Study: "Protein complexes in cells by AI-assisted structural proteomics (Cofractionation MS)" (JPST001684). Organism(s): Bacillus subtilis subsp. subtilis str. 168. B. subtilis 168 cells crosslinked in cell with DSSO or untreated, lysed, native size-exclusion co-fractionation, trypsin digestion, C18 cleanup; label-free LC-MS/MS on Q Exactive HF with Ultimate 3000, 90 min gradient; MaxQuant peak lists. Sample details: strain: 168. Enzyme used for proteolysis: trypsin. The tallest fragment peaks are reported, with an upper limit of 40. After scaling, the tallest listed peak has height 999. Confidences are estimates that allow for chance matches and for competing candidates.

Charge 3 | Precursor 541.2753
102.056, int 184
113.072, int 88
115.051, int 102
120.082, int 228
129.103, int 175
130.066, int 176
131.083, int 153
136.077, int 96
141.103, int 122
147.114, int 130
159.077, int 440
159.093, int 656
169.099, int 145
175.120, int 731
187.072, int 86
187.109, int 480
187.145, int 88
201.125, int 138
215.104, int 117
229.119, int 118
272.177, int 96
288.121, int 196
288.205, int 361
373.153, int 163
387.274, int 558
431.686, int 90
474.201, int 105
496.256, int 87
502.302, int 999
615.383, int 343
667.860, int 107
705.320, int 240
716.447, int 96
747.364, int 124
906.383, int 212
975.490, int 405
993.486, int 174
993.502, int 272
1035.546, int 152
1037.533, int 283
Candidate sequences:
* TGEWLPAETLDVIR and a sodium ion in place of a proton (+21.982 Da), position not fixed by the fragments (0.90)
From protein: Isocitrate dehydrogenase [NADP] (icd, P39126) | Taxon: Bacillus subtilis
Peak annotations: y4 = 502.302, y1 = 175.120, imm. W = 159.093, y3 = 387.274, DV-CO internal = 187.109, b2 = 159.077, y2 = 288.205, y5 = 615.383, b3 = 288.121, imm. E = 102.056, GEW internal = 373.153, a2 = 131.083, y9 = 1035.546, PA internal = 169.099, LD-CO internal = 201.125, PA-CO internal = 141.103, LD internal = 229.119, DV internal = 215.104, y11²⁺ = 667.860, b4 = 474.201, GE internal = 187.072